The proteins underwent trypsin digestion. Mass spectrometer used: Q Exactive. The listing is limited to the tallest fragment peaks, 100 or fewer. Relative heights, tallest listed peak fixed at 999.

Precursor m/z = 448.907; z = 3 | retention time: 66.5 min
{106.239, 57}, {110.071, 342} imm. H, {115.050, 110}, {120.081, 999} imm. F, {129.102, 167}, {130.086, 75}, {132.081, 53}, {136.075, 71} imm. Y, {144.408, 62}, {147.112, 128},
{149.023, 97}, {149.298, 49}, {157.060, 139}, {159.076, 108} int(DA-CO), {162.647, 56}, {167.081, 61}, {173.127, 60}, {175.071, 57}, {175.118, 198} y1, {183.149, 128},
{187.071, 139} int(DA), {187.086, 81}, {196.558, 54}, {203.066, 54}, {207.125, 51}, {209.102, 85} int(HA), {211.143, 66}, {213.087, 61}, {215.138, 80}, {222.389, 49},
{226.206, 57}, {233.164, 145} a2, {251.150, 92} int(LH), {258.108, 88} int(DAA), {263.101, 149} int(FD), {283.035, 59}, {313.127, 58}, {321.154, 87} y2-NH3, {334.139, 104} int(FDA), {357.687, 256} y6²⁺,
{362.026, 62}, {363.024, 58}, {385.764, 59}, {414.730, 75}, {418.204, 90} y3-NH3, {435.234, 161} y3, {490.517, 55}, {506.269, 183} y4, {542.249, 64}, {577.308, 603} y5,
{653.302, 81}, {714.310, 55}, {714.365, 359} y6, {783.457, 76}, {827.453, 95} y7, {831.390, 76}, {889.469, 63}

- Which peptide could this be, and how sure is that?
  IFDAALHAAPYR
Chance of being right: 0.99

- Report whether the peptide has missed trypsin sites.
  None.

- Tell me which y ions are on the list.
  y1, y3, y4, y5, y6 and y7.

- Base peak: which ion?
  m/z 120.081 is due to imm. F, that is, the immonium ion of phenylalanine.